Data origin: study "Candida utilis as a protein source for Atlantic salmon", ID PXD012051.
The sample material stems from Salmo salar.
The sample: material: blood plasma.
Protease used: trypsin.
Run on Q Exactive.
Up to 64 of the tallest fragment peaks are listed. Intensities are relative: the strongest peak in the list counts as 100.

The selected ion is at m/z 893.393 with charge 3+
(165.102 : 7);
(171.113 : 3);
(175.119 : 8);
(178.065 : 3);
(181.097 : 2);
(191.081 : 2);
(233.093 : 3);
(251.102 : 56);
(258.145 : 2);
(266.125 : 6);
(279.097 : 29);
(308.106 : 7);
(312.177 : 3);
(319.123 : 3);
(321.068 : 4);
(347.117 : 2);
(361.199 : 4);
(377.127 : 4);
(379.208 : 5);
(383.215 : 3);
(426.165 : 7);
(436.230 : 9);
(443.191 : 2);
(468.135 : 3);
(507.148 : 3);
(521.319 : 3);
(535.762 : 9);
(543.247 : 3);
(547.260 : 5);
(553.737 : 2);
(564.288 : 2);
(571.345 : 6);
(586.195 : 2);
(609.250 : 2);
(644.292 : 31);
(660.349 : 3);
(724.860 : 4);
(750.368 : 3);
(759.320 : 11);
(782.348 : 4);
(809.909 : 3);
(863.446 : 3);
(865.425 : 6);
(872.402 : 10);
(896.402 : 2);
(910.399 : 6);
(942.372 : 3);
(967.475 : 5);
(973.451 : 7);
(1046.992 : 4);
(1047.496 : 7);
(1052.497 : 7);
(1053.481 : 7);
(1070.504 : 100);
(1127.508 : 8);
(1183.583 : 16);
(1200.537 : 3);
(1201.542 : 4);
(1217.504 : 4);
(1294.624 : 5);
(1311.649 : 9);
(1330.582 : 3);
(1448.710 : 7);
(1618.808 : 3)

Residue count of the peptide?
It contains 21 residues.

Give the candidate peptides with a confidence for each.
DYFC[+57.0215]C[+57.0215]WQGLHQIPTLDTC[+57.0215]AHR (99%)

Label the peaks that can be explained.
int GL = 171.11, y1+ = 175.12, a2+ = 251.10, int HQ = 266.13, b2+ = 279.10, int FC[+57.0215] = 308.11, y2+ = 312.18, int C[+57.0215]W-CO = 319.12, int C[+57.0215]C[+57.0215] = 321.07, int C[+57.0215]W = 347.12, int LHQ = 379.21, y3+ = 383.22, b3+ = 426.17, int QGLH = 436.23, int FC[+57.0215]C[+57.0215] = 468.14, int C[+57.0215]C[+57.0215]W = 507.15, y4+ = 543.25, b4+ = 586.20, y5+ = 644.29, y12++ = 724.86, y6+ = 759.32, y14++ = 809.91, y15-NH3++ = 865.43, y7+ = 872.40, y8+ = 973.45, y17++ = 1046.99, y17++ M+1 = 1047.50, y9-H2O+ = 1052.50, y9-NH3+ = 1053.48, y9+ = 1070.50, y10+ = 1183.58, y19++ = 1200.54, y11-NH3+ = 1294.62, y11+ = 1311.65, y12+ = 1448.71, y14+ = 1618.81